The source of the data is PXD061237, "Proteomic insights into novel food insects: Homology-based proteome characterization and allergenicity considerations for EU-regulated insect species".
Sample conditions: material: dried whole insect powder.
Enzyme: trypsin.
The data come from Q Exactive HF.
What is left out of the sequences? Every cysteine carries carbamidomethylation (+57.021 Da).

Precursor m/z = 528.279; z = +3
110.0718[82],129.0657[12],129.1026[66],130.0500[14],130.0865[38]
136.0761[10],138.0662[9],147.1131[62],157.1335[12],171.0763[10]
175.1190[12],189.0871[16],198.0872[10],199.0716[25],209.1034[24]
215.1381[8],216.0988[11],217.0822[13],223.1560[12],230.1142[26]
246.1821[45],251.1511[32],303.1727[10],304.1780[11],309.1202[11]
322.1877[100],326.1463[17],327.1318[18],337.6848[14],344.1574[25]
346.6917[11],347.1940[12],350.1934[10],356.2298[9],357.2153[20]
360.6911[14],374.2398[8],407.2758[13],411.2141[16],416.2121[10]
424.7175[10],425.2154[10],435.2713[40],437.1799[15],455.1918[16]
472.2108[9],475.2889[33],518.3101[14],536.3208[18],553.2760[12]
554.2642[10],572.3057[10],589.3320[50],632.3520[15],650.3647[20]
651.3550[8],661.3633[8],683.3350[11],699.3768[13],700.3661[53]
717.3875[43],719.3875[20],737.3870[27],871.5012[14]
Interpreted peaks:
  147.1131 y1
  246.1821 y2
  374.2398 y3
  475.2889 y4
  589.3320 y5
  717.3875 y6
  322.1877 b3
  435.2713 b4
  536.3208 b5
  650.3647 b6
  129.1026 y1-H2O
  130.0865 y1-NH3
  356.2298 y3-H2O
  357.2153 y3-NH3
  572.3057 y5-NH3
  699.3768 y6-H2O
  700.3661 y6-NH3
  350.1934 y6-H2O++
  304.1780 b3-H2O
  518.3101 b5-H2O
  632.3520 b6-H2O
  719.3875 b7-H2O
  360.6911 b7-NH3++
  424.7175 b8-H2O++
  157.1335 a2
  407.2758 a4
  189.0871 internal SE-CO
  198.0872 internal TN-H2O
  199.0716 internal SE-H2O
  209.1034 internal AH
  215.1381 internal LT
  216.0988 internal TN
  217.0822 internal SE
  223.1560 internal HL-CO
  230.1142 internal TQ
  251.1511 internal HL
  326.1463 internal QNT-H2O
  344.1574 internal QNT
  416.2121 internal LTNS
  110.0718 immonium H
  425.2154 b8-H2O++ 13C
Putative peptide: LAHLTNSEQNTQVK (firm)
Modified residues: none
Molecular formula: C66H111N21O24
Explained intensity: 79%
Bonds covered: 10 of 13
Protein: Vitellogenin A (VgA, A0A1L5LBJ0)